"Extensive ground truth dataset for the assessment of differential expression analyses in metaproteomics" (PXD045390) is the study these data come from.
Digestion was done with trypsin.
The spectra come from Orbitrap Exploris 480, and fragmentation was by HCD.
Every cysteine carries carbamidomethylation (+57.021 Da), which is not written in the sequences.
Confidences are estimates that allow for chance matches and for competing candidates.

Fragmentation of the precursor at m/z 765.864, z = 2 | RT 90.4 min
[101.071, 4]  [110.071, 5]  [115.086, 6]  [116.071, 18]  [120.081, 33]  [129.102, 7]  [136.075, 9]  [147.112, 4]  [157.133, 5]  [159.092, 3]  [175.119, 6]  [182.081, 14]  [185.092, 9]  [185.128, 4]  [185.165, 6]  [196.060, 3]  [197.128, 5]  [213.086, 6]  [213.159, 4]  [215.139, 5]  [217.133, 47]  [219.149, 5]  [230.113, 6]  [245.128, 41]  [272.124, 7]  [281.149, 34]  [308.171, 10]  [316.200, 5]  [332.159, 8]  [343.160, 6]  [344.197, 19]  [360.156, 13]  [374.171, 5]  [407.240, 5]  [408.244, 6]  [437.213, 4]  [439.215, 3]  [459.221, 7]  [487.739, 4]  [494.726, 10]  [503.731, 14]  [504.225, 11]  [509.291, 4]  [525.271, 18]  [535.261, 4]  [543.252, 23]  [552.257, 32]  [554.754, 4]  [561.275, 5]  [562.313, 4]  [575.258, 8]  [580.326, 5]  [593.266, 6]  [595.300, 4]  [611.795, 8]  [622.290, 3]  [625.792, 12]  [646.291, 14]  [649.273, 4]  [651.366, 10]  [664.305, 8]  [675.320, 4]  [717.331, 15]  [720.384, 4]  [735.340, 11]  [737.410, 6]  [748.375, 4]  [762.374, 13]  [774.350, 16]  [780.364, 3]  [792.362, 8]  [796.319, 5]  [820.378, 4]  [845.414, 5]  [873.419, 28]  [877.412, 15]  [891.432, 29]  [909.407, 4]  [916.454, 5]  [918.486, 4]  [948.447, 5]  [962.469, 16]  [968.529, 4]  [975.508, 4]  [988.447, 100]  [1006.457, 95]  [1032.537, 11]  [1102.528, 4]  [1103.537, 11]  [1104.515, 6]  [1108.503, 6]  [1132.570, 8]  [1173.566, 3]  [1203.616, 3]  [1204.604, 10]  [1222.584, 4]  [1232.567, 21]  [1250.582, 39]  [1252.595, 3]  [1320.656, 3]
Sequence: EPGTHAAAGVDPFVY, almost certain
Elemental formula: C70H99N17O22
Theoretical neutral mass: 1529.7151 Da
Matched intensity: 68%
Cleavages seen: 9 of 14
Measured neutral mass: 1529.713 Da
Matched peaks: y1 at 182.081 | y2 at 281.149 | y4 at 525.271 | b6 at 593.266 | b7 at 664.305 | b8 at 735.340 | b9 at 792.362 | b10 at 891.432 | b11 at 1006.457 | b11(2+) at 503.731 | b12(2+) at 552.257 | b13 at 1250.582 | b13(2+) at 625.792 | b14(2+) at 675.320 | y5-H2O at 622.290 | b6-H2O at 575.258 | b7-H2O at 646.291 | b8-H2O at 717.331 | b9-H2O at 774.350 | b10-H2O at 873.419 | b10-H2O(2+) at 437.213 | b11-H2O at 988.447 | b11-H2O(2+) at 494.726 | b12-H2O(2+) at 543.252 | b13-H2O at 1232.567 | a13 at 1222.584 | int(DP-CO) at 185.092 | int(DP) at 213.086 | int(PF-CO) at 217.133 | int(PF) at 245.128 | int(GVD) at 272.124 | int(AGVD) at 343.160 | int(PFV) at 344.197 | int(DPF) at 360.156 | int(VDPF) at 459.221 | int(PGTHAA) at 535.261 | imm(H) at 110.071 | imm(F) at 120.081 | imm(Y) at 136.075
Probably mixed in: ALGSAGISILCQDAR/2 at m/z 766.40, with y1 at 175.119 | b2 at 185.128 | y5 at 649.273 | y8 at 962.469 | y10 at 1132.570 | y11 at 1203.616